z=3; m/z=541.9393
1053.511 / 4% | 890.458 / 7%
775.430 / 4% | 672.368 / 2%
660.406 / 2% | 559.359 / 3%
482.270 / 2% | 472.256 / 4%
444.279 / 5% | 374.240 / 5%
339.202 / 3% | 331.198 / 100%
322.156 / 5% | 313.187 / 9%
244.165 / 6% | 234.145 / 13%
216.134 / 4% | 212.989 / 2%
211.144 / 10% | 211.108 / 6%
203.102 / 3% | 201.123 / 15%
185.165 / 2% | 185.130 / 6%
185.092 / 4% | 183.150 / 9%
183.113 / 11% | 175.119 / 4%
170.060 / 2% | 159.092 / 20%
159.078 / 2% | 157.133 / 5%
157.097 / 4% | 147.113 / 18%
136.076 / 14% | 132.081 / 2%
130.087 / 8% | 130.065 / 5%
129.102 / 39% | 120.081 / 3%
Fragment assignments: 147.113 -> y1 +K | 374.240 -> y4 +GAV | 559.359 -> y6 +GK | 660.406 -> y7 +T | 775.430 -> y8 +D | 890.458 -> y9 +D | 1053.511 -> y10 +Y | 129.102 -> y1-H2O | 130.087 -> y1-NH3 | 211.108 -> b2-H2O | 201.123 -> a2 | 136.076 -> imm Y | 159.092 -> imm W
Ranking:
- EVGVWYDDTGKGAVK (confident)
Mods: none
Elemental formula: C73H110N18O24
Theoretical neutral mass: 1622.7940 Da
Precursor mass error: +1.3 ppm
Explained intensity: 39%
Bond coverage: 7 of 14
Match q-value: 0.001
Precursor neutral mass: 1622.796 Da
Order not fixed by the main ion series: E1-W5, G10-K11, G12-V14

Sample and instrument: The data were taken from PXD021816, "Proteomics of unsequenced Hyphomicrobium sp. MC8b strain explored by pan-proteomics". This sample is of Hyphomicrobium sp. MC8b origin. The sample was digested using trypsin. Measurements were performed with Q Exactive HF as the instrument.